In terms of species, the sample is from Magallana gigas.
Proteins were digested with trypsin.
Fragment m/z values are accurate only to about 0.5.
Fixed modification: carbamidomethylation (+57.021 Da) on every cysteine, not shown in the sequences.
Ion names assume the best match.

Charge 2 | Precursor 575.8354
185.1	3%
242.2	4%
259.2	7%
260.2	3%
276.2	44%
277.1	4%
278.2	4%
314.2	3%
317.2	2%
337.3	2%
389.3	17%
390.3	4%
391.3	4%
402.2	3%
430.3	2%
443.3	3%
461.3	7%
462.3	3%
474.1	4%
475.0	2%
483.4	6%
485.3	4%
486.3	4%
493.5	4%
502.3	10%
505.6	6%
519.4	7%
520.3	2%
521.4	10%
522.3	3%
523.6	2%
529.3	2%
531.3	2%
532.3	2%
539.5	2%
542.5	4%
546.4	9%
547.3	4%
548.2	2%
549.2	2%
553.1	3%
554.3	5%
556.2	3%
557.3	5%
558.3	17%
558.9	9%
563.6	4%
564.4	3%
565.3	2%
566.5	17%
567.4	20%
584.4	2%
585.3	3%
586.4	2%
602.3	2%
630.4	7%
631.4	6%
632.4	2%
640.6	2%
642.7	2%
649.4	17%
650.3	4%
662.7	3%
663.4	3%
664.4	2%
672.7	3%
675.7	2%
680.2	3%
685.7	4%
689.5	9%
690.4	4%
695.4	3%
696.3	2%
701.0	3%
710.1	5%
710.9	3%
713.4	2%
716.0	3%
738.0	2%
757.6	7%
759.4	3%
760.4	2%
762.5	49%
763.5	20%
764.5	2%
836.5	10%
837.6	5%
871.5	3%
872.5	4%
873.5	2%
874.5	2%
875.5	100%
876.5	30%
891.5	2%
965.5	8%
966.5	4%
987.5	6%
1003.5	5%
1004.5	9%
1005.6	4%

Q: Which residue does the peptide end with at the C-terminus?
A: That is lysine (K).

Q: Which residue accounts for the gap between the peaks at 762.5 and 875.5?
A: The residue matching the gap of 113.0 is leucine or isoleucine (L/I), residue mass 113.1.

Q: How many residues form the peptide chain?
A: It has 9 residues.

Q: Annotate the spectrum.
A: y2-18 = 242.2, b2-17 = 259.2, y2 = 260.2, b2 = 276.2, b3 or y3-18 = 389.3, b4-17 = 485.3, b4 = 502.3, y4 = 521.4, y4 M+1 = 522.3, b5 = 630.4, y5 = 649.4, y5 M+1 = 650.3, y6 = 762.5, y6 M+1 = 763.5, b7-17 = 874.5, y7 = 875.5, y7 M+1 = 876.5, b7 = 891.5, b8-17 = 987.5, b8 = 1004.5, b8 M+1 = 1005.6

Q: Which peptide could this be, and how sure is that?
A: {"FQILQNFIK": "high"}

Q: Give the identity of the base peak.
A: For m/z 875.5, the assignment is y7: the last 7 residues (ILQNFIK), charge 1+.

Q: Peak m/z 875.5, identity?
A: Ion: y7. m/z: 875.5. Corresponds to the last 7 residues (ILQNFIK), charge 1+.

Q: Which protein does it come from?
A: MACPF domain-containing protein (CGI_10008794, K1RGB4), residues 543 to 551.